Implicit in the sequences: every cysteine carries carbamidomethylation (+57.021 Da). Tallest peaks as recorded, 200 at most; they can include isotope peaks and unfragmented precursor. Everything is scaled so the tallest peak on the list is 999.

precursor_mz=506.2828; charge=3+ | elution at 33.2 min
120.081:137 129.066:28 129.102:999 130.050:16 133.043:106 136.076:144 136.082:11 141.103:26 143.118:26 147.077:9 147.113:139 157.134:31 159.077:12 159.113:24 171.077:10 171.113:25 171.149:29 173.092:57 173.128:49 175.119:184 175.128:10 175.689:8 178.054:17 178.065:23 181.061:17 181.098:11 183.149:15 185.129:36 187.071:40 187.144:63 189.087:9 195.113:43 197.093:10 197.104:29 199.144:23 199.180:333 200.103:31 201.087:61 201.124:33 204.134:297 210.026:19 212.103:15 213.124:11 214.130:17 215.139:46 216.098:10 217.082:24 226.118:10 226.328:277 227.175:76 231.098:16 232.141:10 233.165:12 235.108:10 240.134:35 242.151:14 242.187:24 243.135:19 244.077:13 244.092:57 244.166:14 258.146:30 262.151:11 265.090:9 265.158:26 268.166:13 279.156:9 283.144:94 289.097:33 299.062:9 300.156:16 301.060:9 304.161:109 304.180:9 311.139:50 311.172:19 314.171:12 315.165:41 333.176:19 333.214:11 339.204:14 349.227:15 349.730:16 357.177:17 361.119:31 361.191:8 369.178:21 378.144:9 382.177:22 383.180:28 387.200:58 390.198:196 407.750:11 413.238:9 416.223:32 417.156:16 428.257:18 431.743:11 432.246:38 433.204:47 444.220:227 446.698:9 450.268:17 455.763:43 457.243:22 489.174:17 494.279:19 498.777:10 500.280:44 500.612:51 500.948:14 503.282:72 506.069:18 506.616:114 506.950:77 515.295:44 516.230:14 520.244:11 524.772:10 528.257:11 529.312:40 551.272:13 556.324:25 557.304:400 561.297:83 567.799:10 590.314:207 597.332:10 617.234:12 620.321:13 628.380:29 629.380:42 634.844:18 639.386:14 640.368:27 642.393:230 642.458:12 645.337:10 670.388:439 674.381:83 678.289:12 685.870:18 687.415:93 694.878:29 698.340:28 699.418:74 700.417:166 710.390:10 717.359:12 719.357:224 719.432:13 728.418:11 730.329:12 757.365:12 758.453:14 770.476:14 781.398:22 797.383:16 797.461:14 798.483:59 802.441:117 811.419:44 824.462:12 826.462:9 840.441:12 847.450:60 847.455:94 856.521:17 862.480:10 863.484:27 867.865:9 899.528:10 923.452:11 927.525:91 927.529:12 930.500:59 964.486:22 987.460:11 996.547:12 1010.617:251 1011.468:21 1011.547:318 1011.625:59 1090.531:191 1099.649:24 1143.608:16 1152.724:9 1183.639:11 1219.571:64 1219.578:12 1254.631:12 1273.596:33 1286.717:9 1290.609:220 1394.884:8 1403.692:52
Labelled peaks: 147.113 is y1+, 204.134 is y2+, 333.176 is y3+, 390.198 is y4+, 503.282 is y5+, 590.314 is y6+, 719.357 is y7+, 847.450 is y8+, 214.130 is b2+, 444.220 is b4+, 557.304 is b5+, 279.156 is b5++, 670.388 is b6+, 798.483 is b7+, 927.525 is b8+, 685.870 is b13++, 129.102 is y1-H2O+, 315.165 is y3-H2O+, 197.104 is b2-NH3+, 996.547 is b9-H2O+, 498.777 is b9-H2O++, 416.223 is a4+, 529.312 is a5+, 642.393 is a6+, 899.528 is a8+, 500.280 is precursor-H2O+++, 500.612 is precursor-NH3+++, 240.134 is SIG-H2O internal, 244.092 is GEG internal, 258.146 is SIG internal, 300.156 is IGE internal, 357.177 is IGEG internal, 500.948 is precursor-NH3+++ isotope
First choice: GRTELLKESIGEGK 0.99
Modified residues: none
Calculated mass: 1515.8257 Da
Error: +0.6 ppm
Observed mass: 1515.827 Da
Order taken from the database: G1-R2, T3-E4
Probably mixed in: FYALKPDR (2+, m/z 505.28): 175.119 is y1+, 311.139 is b2+, 382.177 is b3+, 387.200 is y3+, 515.295 is y4+, 628.380 is y5+, 699.418 is y6+, 862.480 is y7+

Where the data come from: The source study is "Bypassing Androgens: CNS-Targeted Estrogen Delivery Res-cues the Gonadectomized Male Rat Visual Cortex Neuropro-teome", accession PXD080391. This sample is of Rattus norvegicus origin. The proteins were cleaved with trypsin. MS used: Orbitrap Exploris 480.